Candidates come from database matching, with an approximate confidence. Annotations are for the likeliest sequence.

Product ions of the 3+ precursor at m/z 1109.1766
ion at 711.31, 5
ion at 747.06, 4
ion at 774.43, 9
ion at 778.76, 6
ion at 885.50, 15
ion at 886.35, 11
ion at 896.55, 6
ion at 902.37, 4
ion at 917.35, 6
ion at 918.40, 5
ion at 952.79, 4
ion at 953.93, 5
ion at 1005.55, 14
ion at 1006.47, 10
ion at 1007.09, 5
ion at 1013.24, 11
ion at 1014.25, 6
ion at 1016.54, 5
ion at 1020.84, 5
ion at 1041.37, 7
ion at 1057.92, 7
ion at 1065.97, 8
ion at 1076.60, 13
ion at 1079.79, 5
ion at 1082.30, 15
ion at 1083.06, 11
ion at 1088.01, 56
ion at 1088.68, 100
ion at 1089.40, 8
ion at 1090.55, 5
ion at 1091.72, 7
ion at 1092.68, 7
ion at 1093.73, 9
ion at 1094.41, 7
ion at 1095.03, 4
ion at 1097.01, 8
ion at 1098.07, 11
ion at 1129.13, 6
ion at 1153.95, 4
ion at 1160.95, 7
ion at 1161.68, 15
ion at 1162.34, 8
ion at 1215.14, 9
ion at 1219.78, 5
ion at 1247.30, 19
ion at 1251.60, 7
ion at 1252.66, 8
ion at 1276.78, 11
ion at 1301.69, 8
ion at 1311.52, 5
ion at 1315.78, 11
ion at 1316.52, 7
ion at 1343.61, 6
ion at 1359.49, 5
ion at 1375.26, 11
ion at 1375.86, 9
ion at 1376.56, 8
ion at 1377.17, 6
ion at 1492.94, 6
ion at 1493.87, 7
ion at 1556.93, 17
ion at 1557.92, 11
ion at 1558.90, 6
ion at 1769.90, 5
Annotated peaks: nothing assigned
Top candidate: no peptide assigned

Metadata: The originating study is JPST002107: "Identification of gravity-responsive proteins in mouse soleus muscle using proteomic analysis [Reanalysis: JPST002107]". The material is from Mus musculus. Conditions of this sample: strain: C57BL/6J; material: soleus muscle; treatment: hypergravity. The proteins were cleaved with trypsin. Acquisition instrument: LTQ Orbitrap Elite. Expect fragment mass errors of up to 0.5 m/z.